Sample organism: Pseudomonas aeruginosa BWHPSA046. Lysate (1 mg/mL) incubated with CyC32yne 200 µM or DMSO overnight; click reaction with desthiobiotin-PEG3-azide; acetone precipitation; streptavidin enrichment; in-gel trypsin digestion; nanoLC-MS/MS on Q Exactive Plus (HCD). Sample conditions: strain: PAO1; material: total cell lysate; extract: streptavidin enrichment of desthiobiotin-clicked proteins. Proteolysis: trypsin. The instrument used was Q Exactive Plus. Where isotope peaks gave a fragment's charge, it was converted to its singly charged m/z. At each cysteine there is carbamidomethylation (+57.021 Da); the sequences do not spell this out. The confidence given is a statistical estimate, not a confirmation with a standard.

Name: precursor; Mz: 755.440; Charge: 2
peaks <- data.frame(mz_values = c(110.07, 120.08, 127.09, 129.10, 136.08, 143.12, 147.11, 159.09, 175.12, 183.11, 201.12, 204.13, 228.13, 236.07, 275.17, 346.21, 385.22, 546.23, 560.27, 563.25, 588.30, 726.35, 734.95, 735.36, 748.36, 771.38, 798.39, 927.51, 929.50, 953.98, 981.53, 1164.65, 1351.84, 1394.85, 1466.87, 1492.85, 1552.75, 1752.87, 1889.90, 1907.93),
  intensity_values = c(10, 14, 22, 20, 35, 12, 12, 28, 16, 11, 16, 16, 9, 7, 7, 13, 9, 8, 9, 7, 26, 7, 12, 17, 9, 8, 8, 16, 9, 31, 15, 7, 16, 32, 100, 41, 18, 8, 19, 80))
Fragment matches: 147.11 y1+, 204.13 y2+, 275.17 y3+, 346.21 y4+, 1394.85 y13+, 385.22 b3+, 129.10 y1-H2O+, 201.12 a2+
Assignment: DIRPAVK(+43.01)LIDAAGK
Reliability: doubtful, 35%
Measured neutral mass: 1508.865 Da